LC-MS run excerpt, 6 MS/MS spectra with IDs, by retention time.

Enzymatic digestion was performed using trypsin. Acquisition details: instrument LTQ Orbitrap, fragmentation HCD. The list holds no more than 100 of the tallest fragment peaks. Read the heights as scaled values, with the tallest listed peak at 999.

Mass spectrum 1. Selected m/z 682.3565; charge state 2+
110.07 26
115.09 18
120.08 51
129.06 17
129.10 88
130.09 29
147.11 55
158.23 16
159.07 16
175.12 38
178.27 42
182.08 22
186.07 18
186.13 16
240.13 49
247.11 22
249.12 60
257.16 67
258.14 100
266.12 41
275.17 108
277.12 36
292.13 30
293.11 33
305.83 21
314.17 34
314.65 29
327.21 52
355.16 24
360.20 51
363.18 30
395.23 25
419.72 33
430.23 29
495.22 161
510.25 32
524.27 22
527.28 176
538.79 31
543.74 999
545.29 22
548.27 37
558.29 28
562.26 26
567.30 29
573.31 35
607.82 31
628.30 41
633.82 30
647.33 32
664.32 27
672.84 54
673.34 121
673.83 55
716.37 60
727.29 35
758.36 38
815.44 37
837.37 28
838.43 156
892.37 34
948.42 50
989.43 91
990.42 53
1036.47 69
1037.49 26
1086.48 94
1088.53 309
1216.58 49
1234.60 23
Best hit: LGRPYEVGTDQK with an M+1 precursor (prob. 0.85); else anything else (prob. 0.15)
Assignments:
| m/z | ion |
|---|---|
| 1088.53 | b10 |
| 673.34 | parent-NH3++ |
| 275.17 | y2 |
| 258.14 | y2-NH3 |
| 129.10 | y1-H2O |
| 257.16 | y2-H2O |
| 716.37 | b6 |
| 147.11 | y1 |
| 672.84 | parent-H2O++ |
| 327.21 | b3 |
| 1216.58 | b11 |
| 758.36 | y7-H2O |
| 815.44 | b7 |
| 548.27 | y5 |
| 647.33 | y6 |
| 130.09 | y1-NH3 |

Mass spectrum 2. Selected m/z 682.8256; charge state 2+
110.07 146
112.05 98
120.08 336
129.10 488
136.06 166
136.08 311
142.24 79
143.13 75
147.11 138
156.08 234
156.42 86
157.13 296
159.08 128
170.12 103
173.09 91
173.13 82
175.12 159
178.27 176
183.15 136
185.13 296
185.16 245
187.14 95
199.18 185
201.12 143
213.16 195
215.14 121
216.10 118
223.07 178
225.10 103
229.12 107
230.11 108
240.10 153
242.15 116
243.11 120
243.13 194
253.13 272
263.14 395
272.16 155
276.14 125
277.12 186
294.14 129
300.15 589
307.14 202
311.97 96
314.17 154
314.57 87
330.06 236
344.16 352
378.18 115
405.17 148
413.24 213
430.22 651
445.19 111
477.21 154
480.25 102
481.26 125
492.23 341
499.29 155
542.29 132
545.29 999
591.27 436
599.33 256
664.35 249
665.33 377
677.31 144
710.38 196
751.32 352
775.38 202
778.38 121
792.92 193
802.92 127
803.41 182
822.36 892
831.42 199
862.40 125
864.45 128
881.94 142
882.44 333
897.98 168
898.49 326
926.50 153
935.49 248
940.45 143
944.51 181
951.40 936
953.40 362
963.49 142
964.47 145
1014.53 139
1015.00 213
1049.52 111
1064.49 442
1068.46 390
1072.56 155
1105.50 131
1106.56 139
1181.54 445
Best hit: ADILEAC[Carbamidomethyl]VNAC[Carbamidomethyl]K with an M+1 precursor (prob. 0.99)
Assignments:
| m/z | ion |
|---|---|
| 951.40 | y8 |
| 822.36 | y7 |
| 300.15 | b3 |
| 129.10 | y1-H2O |
| 1064.49 | y9 |
| 751.32 | y6 |
| 492.23 | y4 |
| 413.24 | b4 |
| 307.14 | y2 |
| 272.16 | a3 |
| 314.17 | int LEA |
| 147.11 | y1 |
| 159.08 | a2 |
| 378.18 | y3 |
| 445.19 | int AC[Carbamidomethyl]VN |

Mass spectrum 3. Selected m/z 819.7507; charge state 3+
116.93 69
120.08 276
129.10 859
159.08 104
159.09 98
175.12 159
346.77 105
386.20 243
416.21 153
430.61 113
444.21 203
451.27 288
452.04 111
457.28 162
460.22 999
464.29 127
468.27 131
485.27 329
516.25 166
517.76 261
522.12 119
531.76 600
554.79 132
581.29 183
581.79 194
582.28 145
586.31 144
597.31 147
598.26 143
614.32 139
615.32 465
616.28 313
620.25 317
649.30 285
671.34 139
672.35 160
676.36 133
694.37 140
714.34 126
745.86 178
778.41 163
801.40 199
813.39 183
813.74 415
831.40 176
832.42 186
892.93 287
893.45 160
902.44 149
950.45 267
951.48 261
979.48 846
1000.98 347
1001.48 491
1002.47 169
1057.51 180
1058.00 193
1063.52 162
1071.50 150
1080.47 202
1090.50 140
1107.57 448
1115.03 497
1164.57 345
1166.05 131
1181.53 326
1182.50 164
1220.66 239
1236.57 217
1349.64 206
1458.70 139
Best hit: KVDITDGGDTSFIKGEQVDYIR with an M+1 precursor (prob. 0.99)
Assignments:
| m/z | ion |
|---|---|
| 979.48 | y8 |
| 1115.03 | y20++ |
| 1001.48 | y18++ M+1 |
| 1107.57 | y9 |
| 813.74 | parent-NH3+++ |
| 1000.98 | y18++ |
| 1164.57 | y21++ |
| 451.27 | y3 |
| 892.93 | y16++ |
| 120.08 | imm F |
| 950.45 | y17++ |
| 1220.66 | y10 |
| 1236.57 | b12 |
| 1349.64 | b13 |
| 832.42 | b16++ |
| 1057.51 | y19++ |
| 1002.47 | b10 |
| 778.41 | y13++ |
| 672.35 | b6 |
| 175.12 | y1 |
| 1071.50 | b11-H2O |

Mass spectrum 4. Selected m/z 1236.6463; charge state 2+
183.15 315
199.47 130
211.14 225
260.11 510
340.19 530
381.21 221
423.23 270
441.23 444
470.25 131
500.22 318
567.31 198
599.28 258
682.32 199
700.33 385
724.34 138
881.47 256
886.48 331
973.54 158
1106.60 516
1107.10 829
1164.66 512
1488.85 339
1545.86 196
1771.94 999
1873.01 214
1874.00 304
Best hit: VC[Carbamidomethyl]PIETPEGPNIGLINSLSVYAK with an M+1 precursor (prob. 0.90)
Assignments:
| m/z | ion |
|---|---|
| 1771.94 | y17 |
| 1107.10 | y21++ M+1 |
| 340.19 | int PIE |
| 1106.60 | y21++ |
| 1164.66 | y11 |
| 260.11 | b2 |
| 441.23 | int PIET |
| 700.33 | b6 |
| 1488.85 | y14 |
| 886.48 | y17++ |
| 500.22 | int C[Carbamidomethyl]PIE |
| 183.15 | int PI-CO |
| 1874.00 | y18 M+1 |
| 599.28 | b5 |
| 881.47 | y8 |
| 211.14 | int PI |
| 381.21 | y3 |
| 1873.01 | y18 |
| 682.32 | b6-H2O |
| 567.31 | y5 |
| 1545.86 | y15 |
| 470.25 | b4 |

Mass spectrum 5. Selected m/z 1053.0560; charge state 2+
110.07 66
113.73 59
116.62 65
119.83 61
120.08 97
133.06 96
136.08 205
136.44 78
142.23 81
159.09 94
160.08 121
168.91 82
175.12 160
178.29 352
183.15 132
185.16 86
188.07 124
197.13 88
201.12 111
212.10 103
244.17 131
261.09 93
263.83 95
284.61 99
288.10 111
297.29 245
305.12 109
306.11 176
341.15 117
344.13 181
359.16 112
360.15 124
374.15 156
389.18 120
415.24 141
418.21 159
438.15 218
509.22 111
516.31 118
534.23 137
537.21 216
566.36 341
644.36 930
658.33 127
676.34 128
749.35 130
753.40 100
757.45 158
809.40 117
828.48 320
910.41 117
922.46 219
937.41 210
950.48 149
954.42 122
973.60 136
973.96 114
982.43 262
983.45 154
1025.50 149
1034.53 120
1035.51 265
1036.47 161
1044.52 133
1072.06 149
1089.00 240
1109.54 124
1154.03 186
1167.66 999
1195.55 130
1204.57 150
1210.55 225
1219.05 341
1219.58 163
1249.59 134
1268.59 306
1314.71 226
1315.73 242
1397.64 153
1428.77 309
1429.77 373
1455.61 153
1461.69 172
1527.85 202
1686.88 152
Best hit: GM[Oxidation]TLSAVNFPEIALPLTEGK with an M+1 precursor (prob. 0.90)
Assignments:
| m/z | ion |
|---|---|
| 1167.66 | y11 |
| 644.36 | y6 |
| 1429.77 | y13 M+1 |
| 828.48 | y8 |
| 1428.77 | y13 |
| 1314.71 | y12 |
| 1527.85 | y14 |
| 306.11 | b3 |
| 757.45 | y7 |
| 676.34 | b7 |
| 658.33 | b7-H2O |
| 288.10 | b3-H2O |
| 120.08 | imm F |

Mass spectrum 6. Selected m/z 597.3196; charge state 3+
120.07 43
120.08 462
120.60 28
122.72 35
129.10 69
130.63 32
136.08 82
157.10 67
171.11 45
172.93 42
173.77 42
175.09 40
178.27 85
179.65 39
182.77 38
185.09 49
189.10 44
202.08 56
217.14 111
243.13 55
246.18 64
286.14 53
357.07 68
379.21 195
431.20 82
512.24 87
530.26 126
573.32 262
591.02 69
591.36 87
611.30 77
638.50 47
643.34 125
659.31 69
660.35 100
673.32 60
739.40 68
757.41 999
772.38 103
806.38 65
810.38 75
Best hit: MLDAVIEFLPSPTEVK with an M+1 precursor (prob. 0.99)
Assignments:
| m/z | ion |
|---|---|
| 757.41 | y7 |
| 120.08 | imm F |
| 573.32 | y5 |
| 379.21 | y7++ |
| 530.26 | b5 |
| 643.34 | b6 |
| 217.14 | a2 |
| 772.38 | b7 |
| 660.35 | y6 |
| 431.20 | b4 |
| 611.30 | int PSPTEV |
| 129.10 | y1-H2O |
| 739.40 | y7-H2O |
| 157.10 | int PS-CO |
| 246.18 | y2 |
| 243.13 | int IE |
| 286.14 | int DAV |
| 185.09 | int PS |
| 171.11 | int AV |